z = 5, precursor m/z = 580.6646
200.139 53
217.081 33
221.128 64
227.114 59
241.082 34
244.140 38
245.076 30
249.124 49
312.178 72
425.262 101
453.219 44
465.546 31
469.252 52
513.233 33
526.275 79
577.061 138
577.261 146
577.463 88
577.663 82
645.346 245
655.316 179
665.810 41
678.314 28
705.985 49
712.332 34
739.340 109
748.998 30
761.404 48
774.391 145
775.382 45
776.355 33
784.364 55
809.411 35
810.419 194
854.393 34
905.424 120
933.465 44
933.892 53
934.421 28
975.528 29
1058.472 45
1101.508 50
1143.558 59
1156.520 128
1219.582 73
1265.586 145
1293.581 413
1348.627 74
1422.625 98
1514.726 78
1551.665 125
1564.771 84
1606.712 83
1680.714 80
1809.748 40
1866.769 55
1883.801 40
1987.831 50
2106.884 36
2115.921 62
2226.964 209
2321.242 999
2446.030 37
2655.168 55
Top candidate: ELIARM(ox)EEDASQSLDC(cam)ENNC(cam)LSGIK via the M+1 peak
Confidence: very low, 30%
Not ruled out: AELDELIAGEC(cam)VYC(cam)GEMMIRSIDQP, very low, 15%
Different peptides fit this precursor.
Observed mass: 2898.287 Da (M+1 peak)
Labelled peaks, taking the likeliest candidate:
200.139 53 ?
217.081 33 ?
221.128 64 ?
227.114 59 ?
241.082 34 ?
244.140 38 ?
245.076 30 ?
249.124 49 ?
312.178 72 ?
425.262 101 ?
453.219 44 ?
465.546 31 ?
469.252 52 ?
513.233 33 ?
526.275 79 ?
577.061 138 prec-NH3^5
577.261 146 prec-NH3^5 M+1
577.463 88 prec-NH3^5 M+2
577.663 82 prec-NH3^5 M+3
645.346 245 ?
655.316 179 ?
665.810 41 ?
678.314 28 ?
705.985 49 ?
712.332 34 ?
739.340 109 ?
748.998 30 ?
761.404 48 ?
774.391 145 y(7)-NH3+
775.382 45 ?
776.355 33 ?
784.364 55 ?
809.411 35 ?
810.419 194 ?
854.393 34 ?
905.424 120 ?
933.465 44 ?
933.892 53 ?
934.421 28 ?
975.528 29 ?
1058.472 45 ?
1101.508 50 ?
1143.558 59 ?
1156.520 128 b(10)-H2O+
1219.582 73 ?
1265.586 145 ?
1293.581 413 ?
1348.627 74 ?
1422.625 98 y(12)+
1514.726 78 ?
1551.665 125 ?
1564.771 84 ?
1606.712 83 ?
1680.714 80 ?
1809.748 40 ?
1866.769 55 ?
1883.801 40 ?
1987.831 50 ?
2106.884 36 ?
2115.921 62 ?
2226.964 209 ?
2321.242 999 ?
2446.030 37 ?
2655.168 55 ?

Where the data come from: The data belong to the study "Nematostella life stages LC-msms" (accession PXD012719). The sample originates from Nematostella vectensis. Digestion: trypsin. Instrument of acquisition: Q Exactive. These are deconvoluted peaks, so an ion of higher charge, the precursor included, can appear at its 1+ m/z.